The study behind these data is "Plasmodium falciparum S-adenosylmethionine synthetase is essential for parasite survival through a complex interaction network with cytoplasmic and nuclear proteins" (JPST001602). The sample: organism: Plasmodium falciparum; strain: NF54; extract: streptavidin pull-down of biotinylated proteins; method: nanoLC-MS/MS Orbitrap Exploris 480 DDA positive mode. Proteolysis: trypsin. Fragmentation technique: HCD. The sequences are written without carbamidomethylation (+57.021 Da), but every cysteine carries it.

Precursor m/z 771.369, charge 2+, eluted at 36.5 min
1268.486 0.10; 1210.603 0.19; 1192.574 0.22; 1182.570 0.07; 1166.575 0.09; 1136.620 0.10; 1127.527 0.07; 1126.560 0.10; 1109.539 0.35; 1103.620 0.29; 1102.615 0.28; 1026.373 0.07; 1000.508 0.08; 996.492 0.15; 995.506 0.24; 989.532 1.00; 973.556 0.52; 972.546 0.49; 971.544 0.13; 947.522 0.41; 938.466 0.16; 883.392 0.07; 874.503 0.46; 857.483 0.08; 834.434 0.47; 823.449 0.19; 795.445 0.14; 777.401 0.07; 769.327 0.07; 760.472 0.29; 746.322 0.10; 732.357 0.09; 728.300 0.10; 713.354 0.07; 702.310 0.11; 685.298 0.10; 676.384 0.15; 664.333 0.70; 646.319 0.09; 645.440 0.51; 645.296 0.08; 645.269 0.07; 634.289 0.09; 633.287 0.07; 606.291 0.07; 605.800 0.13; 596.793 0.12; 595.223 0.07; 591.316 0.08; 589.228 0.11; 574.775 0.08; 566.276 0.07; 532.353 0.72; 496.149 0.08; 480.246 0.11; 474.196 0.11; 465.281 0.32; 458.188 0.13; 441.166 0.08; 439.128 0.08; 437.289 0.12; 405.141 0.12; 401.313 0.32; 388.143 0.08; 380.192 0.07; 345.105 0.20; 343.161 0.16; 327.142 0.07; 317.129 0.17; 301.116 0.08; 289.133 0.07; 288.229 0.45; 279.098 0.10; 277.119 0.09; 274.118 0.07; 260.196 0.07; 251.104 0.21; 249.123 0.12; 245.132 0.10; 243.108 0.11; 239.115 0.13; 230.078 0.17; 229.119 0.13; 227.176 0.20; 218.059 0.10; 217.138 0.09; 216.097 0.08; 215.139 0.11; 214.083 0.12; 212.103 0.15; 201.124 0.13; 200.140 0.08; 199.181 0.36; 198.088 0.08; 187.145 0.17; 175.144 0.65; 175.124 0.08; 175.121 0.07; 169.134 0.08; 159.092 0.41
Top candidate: DYCGVLGLPSFGEK [near certain]
PTMs: only the fixed ones; Intensity explained: 15%; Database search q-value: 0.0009
Matched peaks: 251.104 is a2, 279.098 is b2, 439.128 is b3, 480.246 is y4, 496.149 is b4, 595.223 is b5, 646.319 is y6-H2O, 664.333 is y6, 834.434 is y8, 947.522 is y9, 1103.620 is y11